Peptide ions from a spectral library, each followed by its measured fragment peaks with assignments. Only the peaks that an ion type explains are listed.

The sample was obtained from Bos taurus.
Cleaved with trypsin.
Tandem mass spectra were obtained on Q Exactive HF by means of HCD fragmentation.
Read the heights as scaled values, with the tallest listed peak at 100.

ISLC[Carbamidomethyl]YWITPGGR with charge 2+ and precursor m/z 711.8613
136.075   37 (immonium Y), 159.091   69 (immonium W), 173.128   31 (a2), 175.119   100 (y1), 183.113   20 (b2-H2O), 201.124   61 (b2), 386.214   38 (y4), 487.259   52 (y5)
600.346   58 (y6), 646.317   20 (y11-H2O(2+)), 786.424   81 (y7), 949.486   57 (y8), 1109.519   49 (y9)
Chance of being right: 99%

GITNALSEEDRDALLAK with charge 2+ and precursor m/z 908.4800
129.102   54 (y1-H2O), 130.085   19 (y1-NH3), 143.117   26 (a2), 147.113   52 (y1), 171.112   31 (b2), 186.088   27 (internal NA), 201.124   17 (y2-NH3), 216.099   18 (internal TN)
218.150   77 (y2), 287.135   20 (internal TNA), 331.234   35 (y3), 440.217   22 (b5-NH3), 457.240   40 (b5), 772.899   20 (y14(2+)), 786.487   20 (y7), 823.423   41 (y15(2+))
899.465   19 (parent-H2O(2+)), 899.964   27 (parent-NH3(2+)), 1030.539   26 (y9), 1159.592   21 (y10), 1246.620   100 (y11), 1301.611   26 (b12), 1359.715   64 (y12), 1372.634   25 (b13)
1430.750   33 (y13), 1457.731   19 (a14), 1485.713   56 (b14), 1598.800   48 (b15), 1669.847   23 (b16)
Chance of being right: 99%